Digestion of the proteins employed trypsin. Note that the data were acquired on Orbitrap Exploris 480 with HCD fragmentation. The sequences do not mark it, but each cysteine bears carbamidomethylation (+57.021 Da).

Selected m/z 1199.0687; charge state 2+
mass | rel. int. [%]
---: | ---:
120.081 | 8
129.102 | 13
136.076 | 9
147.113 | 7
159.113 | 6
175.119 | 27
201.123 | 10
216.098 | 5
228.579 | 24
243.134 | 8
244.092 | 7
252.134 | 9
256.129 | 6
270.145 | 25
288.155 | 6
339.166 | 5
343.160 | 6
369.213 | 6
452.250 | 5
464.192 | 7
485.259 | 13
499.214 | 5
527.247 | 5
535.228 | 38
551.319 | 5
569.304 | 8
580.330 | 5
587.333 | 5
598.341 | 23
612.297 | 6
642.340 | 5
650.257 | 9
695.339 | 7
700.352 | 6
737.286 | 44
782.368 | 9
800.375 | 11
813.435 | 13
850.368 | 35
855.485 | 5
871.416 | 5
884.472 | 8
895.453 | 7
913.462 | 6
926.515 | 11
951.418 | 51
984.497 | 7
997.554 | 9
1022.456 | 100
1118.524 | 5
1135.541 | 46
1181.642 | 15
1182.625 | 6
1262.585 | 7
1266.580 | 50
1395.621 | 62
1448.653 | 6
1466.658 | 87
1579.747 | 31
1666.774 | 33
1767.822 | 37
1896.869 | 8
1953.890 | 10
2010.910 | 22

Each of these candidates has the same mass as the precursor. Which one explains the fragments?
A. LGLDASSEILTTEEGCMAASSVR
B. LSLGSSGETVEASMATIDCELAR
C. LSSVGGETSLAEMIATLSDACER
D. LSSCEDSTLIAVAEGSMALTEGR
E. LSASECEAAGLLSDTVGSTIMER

C - LSSVGGETSLAEMIATLSDACER.

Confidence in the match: confident, 99%
Labelled peaks:
| m/z | ion |
|---|---|
| 175.119 | y1 |
| 201.123 | b2 |
| 244.092 | int GGE |
| 270.145 | b3-18 |
| 288.155 | b3 |
| 343.160 | int VGGE |
| 369.213 | b4-18 |
| 464.192 | y3 |
| 535.228 | y4 |
| 612.297 | b7-18 |
| 650.257 | y5 |
| 737.286 | y6 |
| 800.375 | b9-18 |
| 850.368 | y7 |
| 913.462 | b10-18 |
| 951.418 | y8 |
| 984.497 | b11-18 |
| 1022.456 | y9 |
| 1118.524 | y10-17 |
| 1135.541 | y10 |
| 1262.585 | b13 |
| 1266.580 | y11 |
| 1395.621 | y12 |
| 1448.653 | y13-18 |
| 1466.658 | y13 |
| 1579.747 | y14 |
| 1666.774 | y15 |
| 1767.822 | y16 |
| 1896.869 | y17 |
| 1953.890 | y18 |
| 2010.910 | y19 |